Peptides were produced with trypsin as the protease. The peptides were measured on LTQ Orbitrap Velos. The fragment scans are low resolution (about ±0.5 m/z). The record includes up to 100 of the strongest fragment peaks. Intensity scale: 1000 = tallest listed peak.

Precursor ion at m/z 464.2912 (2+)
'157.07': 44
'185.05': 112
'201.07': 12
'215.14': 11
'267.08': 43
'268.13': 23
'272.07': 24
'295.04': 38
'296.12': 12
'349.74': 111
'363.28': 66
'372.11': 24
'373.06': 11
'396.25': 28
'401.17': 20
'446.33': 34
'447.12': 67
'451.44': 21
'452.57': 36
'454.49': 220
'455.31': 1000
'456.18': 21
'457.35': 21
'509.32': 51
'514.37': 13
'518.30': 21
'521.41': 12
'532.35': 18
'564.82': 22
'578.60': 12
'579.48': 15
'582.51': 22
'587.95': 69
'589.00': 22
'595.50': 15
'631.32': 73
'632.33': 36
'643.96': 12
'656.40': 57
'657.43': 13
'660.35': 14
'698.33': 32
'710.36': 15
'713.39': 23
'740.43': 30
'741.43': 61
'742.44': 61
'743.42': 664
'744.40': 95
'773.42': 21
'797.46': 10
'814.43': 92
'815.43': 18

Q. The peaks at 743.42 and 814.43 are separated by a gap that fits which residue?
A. Between the peaks lies a gap of 71.01, matching alanine (A), for which the residue mass is 71.04.

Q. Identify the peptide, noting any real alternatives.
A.
- IASFLQLK(+8.01): almost certain

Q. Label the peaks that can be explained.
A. 157.07 a2; 185.05 b2; 272.07 b3; 396.25 y3; 455.31 parent-H2O++; 509.32 y4; 656.40 y5; 657.43 y5 isotope; 660.35 b6; 743.42 y6; 744.40 y6 isotope; 773.42 b7; 814.43 y7; 815.43 y7 isotope

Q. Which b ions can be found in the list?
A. b2, b3, b6 and b7.

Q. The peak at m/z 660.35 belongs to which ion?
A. That's b6 at m/z 660.35, in other words the first 6 residues (IASFLQ), charge 1+.

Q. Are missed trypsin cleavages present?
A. No missed sites.